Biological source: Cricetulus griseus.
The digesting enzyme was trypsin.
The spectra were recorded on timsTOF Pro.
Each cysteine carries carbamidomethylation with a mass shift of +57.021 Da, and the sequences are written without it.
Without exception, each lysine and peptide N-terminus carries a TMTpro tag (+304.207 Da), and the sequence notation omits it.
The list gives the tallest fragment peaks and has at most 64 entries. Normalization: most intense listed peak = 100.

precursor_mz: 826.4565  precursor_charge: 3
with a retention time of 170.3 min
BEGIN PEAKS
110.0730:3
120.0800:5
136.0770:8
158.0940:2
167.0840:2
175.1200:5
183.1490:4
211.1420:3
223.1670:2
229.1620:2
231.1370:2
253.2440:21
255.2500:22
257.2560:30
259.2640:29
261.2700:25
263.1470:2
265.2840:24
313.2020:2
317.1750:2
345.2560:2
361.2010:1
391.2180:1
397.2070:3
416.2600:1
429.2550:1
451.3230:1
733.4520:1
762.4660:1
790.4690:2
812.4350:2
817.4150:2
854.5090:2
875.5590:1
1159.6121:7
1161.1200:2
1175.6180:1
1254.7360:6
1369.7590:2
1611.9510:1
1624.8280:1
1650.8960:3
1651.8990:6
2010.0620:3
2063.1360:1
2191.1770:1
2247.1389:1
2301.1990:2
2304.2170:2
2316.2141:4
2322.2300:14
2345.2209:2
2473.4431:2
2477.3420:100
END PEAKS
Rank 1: YGVNQLEDMLRPLVEAGLR
Posterior probability: 90%
Other possibilities: none
Modified residues: only the fixed ones; Elemental formula: C103[13C]7H182N28[15N]2O32S; Theoretical neutral mass: 2476.3433 Da; Precursor error: +1.8 ppm; From protein: Delta-aminolevulinic acid dehydratase (Alad, G3HHZ9); Protein positions: 56-74; Observed mass: 2476.348 Da; Residues whose order the peaks leave open: G2-E7, M9-R11, P12-E15, A16-L18
Peak identities: 136.0770 [Y immonium]; 158.0940 [y1-NH3]; 175.1200 [y1]; 416.2600 [y4]; 812.4350 [b11++]; 854.5090 [y8]; 1254.7360 [y11]; 1369.7590 [y12]; 2010.0620 [y18]; 2477.3420 [p]